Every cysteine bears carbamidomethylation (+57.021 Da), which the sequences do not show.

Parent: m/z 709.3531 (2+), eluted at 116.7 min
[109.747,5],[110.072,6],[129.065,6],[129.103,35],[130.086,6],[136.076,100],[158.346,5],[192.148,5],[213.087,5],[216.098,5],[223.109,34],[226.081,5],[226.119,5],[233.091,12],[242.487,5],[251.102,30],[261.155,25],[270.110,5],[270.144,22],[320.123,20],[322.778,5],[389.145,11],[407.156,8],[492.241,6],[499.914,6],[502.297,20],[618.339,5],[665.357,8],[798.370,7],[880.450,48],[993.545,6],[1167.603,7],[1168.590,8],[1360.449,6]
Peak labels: y2 +NK = 261.155; y5 +GAI = 502.297; y6 +Y = 665.357; y8 +SQ = 880.450; y11 +SSI = 1167.603; b2 +YS = 251.102; y1-H2O = 129.103; y1-NH3 = 130.086; b2-H2O = 233.091; b3-H2O = 320.123; b4-H2O = 407.156; a2 = 223.109; int(GA) = 129.065; int(SQ) = 216.098; int(ISQY) = 492.241; Imm-Y = 136.076
Interpretation: YSSSISQYGAINK
Chance of being right: 99%
Chemical formula: C62H96N16O22
Calculated monoisotopic mass: 1416.6885 Da
Error: +2.2 ppm
Cleavages seen: 5 of 12
Residues the ladder does not order: Y1-S2, S3-I5, S6-Q7, G9-I11, N12-K13

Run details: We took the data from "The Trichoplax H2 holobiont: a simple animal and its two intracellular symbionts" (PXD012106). The sample was obtained from Trichoplax sp. H2. Proteins were proteolysed with trypsin. Instrument = Q Exactive; fragmentation = HCD.